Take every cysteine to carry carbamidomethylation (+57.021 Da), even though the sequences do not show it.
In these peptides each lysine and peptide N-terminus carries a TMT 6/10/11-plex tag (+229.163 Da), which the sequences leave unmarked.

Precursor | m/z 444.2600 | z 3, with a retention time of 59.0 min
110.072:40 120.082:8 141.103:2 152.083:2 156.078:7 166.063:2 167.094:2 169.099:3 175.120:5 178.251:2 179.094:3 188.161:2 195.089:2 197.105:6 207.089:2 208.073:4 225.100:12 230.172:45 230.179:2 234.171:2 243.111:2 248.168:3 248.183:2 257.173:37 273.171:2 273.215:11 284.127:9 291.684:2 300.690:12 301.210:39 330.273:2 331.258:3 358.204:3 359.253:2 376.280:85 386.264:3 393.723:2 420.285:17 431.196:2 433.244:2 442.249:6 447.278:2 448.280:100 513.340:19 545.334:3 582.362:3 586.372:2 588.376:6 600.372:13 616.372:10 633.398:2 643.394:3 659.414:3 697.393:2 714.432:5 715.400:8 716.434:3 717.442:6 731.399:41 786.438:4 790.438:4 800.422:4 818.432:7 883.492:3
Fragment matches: 448.28 -> b2+, 376.28 -> y1+, 230.17 -> intact tag, 731.40 -> b5+, 110.07 -> Imm-H, 301.21 -> b1+, 257.17 -> y2++, 513.34 -> y2+, 420.29 -> a2+, 600.37 -> y3+, 225.10 -> internal SH, 300.69 -> y3++, 273.22 -> a1+, 616.37 -> b4+, 284.13 -> internal PAD, 715.40 -> y4+, 120.08 -> Imm-F, 818.43 -> b6+, 197.11 -> internal SH-CO, 442.25 -> y6++, 588.38 -> a4+, 800.42 -> b6-H2O+, 786.44 -> y5+, 790.44 -> a6+, 883.49 -> y6+, 545.33 -> b3+, 582.36 -> y3-H2O+, 358.20 -> y4++, 169.10 -> internal PA, 291.68 -> y3-H2O++, 207.09 -> internal SH-H2O, 141.10 -> internal PA-CO, 359.25 -> y1-NH3+, 393.72 -> y5++, 431.20 -> internal FPAD, 433.24 -> y6-H2O++, 697.39 -> y4-H2O+
Call: AFPADSHK
Certainty: 99%
Modified residues: only the fixed ones
Molecular formula: C55[13C]8H97N13[15N]2O16
Calculated monoisotopic mass: 1329.7447 Da
Mass error: +10.1 ppm
Explained intensity: 89%
Bonds covered: 7 of 7
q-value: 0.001
Taxon: Desulfitobacterium hafniense

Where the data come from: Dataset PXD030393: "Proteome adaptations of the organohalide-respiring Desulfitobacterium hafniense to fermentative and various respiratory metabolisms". This one is from Desulfitobacterium hafniense DCB-2. Sample details: strain: DCB-2; material: cells; extract: OFF-Gel peptide fraction; fraction: 10. Enzymatic digestion was performed using trypsin. Spectra were acquired by HCD fragmentation; the instrument was Orbitrap Fusion Lumos.